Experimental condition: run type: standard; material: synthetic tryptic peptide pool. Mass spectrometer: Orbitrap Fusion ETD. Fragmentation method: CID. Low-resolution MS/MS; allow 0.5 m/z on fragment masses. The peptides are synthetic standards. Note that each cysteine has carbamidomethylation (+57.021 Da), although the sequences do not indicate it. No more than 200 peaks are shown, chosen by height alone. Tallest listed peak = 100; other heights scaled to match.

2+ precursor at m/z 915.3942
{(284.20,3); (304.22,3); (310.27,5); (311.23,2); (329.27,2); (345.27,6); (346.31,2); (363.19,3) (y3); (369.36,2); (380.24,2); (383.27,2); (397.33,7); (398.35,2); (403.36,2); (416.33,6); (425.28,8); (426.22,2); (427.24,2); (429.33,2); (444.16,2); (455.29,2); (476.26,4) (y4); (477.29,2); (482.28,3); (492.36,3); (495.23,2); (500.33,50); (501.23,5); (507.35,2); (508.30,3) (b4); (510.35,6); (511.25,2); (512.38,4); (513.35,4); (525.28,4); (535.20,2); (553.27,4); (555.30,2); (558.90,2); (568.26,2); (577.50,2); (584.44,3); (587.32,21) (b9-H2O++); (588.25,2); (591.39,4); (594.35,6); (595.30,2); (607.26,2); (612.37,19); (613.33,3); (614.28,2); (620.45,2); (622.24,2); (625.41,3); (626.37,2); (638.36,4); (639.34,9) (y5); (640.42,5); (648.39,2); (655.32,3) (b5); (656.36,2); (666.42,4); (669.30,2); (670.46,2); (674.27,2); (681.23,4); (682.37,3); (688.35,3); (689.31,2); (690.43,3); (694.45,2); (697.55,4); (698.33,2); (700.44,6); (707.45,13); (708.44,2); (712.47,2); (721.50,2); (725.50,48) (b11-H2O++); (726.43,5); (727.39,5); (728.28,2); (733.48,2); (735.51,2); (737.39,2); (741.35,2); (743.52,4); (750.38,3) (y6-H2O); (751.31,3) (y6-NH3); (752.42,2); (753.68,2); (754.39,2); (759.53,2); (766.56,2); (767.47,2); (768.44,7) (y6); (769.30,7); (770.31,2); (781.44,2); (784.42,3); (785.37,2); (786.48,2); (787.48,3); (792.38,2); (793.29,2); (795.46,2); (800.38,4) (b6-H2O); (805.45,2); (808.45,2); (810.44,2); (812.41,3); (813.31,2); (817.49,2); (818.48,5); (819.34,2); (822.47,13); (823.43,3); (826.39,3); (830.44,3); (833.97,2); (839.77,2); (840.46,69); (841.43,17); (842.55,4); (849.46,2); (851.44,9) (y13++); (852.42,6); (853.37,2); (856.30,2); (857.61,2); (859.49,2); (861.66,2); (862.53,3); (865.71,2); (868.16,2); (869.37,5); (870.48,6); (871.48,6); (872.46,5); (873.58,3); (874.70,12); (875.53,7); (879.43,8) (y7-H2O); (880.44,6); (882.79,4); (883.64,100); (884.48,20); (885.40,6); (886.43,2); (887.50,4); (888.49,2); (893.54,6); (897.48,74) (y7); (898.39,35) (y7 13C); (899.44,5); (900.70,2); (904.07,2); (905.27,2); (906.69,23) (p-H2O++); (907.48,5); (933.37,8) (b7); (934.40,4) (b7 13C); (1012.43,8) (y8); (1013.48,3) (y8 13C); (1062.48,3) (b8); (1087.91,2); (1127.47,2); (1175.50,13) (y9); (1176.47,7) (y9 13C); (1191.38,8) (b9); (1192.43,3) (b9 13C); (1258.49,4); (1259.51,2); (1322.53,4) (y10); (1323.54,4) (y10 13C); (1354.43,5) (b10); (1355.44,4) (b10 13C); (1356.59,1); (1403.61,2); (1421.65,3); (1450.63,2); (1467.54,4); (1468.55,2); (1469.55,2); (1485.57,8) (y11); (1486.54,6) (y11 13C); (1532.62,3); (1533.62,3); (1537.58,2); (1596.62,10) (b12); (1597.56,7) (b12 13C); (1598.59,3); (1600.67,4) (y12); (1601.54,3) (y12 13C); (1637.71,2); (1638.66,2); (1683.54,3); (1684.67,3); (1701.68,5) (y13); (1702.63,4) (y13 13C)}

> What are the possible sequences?
  KTDYM(+15.99)YDEEYLESK, 99%

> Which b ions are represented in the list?
b4, b5, b7, b8, b9, b10 and b12.

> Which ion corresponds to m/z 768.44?
m/z 768.44: y6, the last 6 residues (EYLESK), charge 1+.